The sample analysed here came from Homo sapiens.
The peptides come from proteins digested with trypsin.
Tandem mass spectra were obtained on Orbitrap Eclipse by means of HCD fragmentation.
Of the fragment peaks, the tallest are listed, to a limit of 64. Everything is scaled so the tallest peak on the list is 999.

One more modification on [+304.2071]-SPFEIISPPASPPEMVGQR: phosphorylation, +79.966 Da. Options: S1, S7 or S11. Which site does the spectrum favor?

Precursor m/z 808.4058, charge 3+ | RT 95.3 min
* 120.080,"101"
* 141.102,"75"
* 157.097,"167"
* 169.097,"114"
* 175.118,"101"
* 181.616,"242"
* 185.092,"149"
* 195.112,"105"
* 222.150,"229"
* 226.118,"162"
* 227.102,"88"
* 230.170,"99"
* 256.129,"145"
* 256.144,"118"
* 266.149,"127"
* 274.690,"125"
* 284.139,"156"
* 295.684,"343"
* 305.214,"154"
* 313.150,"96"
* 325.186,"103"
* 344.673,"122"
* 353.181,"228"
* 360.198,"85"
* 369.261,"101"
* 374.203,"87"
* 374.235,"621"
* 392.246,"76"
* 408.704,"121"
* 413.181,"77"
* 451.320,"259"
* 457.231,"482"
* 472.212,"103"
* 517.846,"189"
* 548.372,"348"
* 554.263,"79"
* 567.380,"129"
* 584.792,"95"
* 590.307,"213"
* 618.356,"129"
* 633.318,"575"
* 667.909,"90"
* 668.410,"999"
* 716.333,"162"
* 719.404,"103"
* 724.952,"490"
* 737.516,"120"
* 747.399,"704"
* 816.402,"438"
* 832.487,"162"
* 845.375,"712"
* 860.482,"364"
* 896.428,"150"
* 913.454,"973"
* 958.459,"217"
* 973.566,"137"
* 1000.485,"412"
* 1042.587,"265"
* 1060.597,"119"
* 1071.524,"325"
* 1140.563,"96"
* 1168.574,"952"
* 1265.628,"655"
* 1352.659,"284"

On the basis of b3 at 716.333, b4 at 845.375 and b5 at 958.459, the site that fits is S1, not S7. Placement on S1 fits b4 at 845.375, y11 at 1168.574 and y12 at 1265.628; placement on S11 does not. Site = S1; peptide = [+304.2071]-S[+79.9663]PFEIISPPASPPEMVGQR.

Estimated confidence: 99%
Ions assigned: 120.080 (F immonium) | 141.102 (int(PA-CO)) | 157.097 (int(VG)) | 169.097 (int(PA)) | 175.118 (y1) | 185.092 (int(SP)) | 195.112 (int(PP)) | 227.102 (int(PE)) | 256.129 (int(PAS)) | 266.149 (int(PPA)) | 305.214 (intact tag) | 353.181 (int(SPPA)) | 360.198 (y3) | 408.704 (y7^2) | 457.231 (y8^2) | 472.212 (b1) | 554.263 (int(PPEMV)) | 584.792 (y11^2) | 590.307 (y5) | 618.356 (b3-H3PO4) | 633.318 (y12^2) | 716.333 (b3) | 747.399 (b4-H3PO4) | 816.402 (y7) | 845.375 (b4) | 860.482 (b5-H3PO4) | 896.428 (y8-NH3) | 913.454 (y8) | 958.459 (b5) | 973.566 (b6-H3PO4) | 1000.485 (y9) | 1060.597 (b7-H3PO4) | 1140.563 (b7-H2O) | 1168.574 (y11) | 1265.628 (y12)